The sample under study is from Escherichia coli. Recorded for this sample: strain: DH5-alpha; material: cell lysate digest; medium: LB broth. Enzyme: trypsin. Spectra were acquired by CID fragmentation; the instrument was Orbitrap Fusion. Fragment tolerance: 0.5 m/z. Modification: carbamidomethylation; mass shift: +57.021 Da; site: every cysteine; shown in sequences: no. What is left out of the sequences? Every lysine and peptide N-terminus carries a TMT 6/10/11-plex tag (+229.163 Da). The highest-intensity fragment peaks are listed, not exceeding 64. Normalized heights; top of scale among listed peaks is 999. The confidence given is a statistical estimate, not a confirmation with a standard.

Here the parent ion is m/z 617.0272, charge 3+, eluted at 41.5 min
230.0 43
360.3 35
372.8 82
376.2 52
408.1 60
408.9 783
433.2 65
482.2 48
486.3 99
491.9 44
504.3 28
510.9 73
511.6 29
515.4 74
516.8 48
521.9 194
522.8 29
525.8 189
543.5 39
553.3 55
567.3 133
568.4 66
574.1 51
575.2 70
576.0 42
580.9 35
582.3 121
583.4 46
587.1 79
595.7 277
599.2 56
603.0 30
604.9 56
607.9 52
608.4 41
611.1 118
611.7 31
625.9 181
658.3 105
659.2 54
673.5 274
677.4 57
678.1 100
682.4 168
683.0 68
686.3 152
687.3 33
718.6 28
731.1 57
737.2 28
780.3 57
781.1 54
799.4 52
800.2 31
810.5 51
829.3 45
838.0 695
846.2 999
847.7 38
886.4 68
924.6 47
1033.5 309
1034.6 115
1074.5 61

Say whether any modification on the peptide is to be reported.
None to report.

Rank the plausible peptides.
KNDFSISLPVDR (secure, 99%)

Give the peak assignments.
y4 486.3, y5 599.2, y6 686.3, y8 886.4, y9 1033.5, b3^2+ 408.9, b4^2+ 482.2, b5^2+ 525.8, b7^2+ 625.9, b8^2+ 682.4, b11^2+ 838.0, b6^2+ or y5-NH3 582.3, b8-H2O^2+ or a2 673.5, parent-H2O^3+ 611.1, y6 iso1 687.3, y9 iso1 1034.6

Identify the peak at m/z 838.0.
Identity of m/z 838.0: b11^2+ - the first 11 residues (KNDFSISLPVD), charge 2+.

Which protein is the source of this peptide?
Chromosome partition protein MukF (mukF, Q8XDG2), residues 17 to 28.

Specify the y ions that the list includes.
y4, y5, y6, y8 and y9.